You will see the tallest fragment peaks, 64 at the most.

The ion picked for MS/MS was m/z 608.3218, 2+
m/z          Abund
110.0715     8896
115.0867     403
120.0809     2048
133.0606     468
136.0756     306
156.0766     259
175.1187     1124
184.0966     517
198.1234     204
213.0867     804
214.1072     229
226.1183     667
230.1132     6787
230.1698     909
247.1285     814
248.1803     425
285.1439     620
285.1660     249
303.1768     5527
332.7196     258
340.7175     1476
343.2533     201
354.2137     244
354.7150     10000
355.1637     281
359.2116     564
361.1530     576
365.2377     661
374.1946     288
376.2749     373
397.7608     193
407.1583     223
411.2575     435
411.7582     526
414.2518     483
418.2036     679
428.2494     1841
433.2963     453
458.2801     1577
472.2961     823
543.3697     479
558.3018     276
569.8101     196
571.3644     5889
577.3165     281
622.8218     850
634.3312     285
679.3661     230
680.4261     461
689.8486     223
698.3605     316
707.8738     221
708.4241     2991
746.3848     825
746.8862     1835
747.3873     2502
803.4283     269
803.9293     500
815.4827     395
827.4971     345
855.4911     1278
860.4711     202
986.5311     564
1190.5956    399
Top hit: [+229.1629]-LEVHFMPN, probability 0.99
Theoretical neutral mass: 1214.6321 Da; Precursor error: -2.5 ppm; Explained intensity: 60%; Cleavages seen: 7 of 7; Protein match: Alpha-1,4 glucan phosphorylase (DQK91_00720, A0A6P1ZKK9); Protein positions: 652-659; Precursor neutral mass: 1214.629 Da; Order not shown by the fragments: none
Interpreted peaks: 110.07 -> imm. H, 120.08 -> imm. F, 133.06 -> y1, 213.09 -> y2-NH3, 230.11 -> y2, 230.17 -> whole tag, 343.25 -> b1, 354.72 -> b4^2, 361.15 -> y3, 428.25 -> b5^2, 472.30 -> b2, 543.37 -> a3, 571.36 -> b3, 680.43 -> a4, 708.42 -> b4, 827.50 -> a5, 855.49 -> b5, 986.53 -> b6

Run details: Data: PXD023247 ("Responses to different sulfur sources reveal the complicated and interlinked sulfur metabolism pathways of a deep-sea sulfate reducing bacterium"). This one is from Oceanidesulfovibrio marinus. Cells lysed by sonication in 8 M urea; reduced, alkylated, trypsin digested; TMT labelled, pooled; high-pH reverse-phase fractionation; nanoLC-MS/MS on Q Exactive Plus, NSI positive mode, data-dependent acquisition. The sample: run type: fraction series; strain: CS1; material: cells. Cleaved with trypsin. MS instrument: Q Exactive Plus | fragmentation: HCD.